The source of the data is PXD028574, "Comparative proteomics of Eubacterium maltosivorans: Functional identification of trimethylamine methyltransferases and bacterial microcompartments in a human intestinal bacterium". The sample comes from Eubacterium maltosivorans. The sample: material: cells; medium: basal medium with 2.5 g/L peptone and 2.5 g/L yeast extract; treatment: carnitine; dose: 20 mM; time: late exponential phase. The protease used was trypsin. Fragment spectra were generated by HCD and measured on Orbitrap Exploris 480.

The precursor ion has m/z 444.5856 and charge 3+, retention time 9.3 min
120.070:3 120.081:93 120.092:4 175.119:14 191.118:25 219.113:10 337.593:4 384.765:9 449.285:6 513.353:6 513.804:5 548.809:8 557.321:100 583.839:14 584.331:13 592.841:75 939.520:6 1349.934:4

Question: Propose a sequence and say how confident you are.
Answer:
  FASEEVRPLKR	very strong, 99%

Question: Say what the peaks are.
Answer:
Imm-F	120.08
y1	175.12
a2	191.12
b2	219.11
y6++	384.77
y7++	449.29
y4	513.35
y8++	513.80
y9-NH3++	548.81
y9++	557.32
y10-H2O++	583.84
y10-NH3++	584.33
y10++	592.84

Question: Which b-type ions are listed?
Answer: b2.

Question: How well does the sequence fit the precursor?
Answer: With a calculated m/z of 444.5859, the error comes to -0.6 ppm.

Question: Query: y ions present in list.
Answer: y1, y4, y6, y7, y8, y9 and y10.

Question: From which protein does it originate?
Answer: DNA gyrase subunit A (gyrA, A0A4P9C9J7), residues 681 to 691.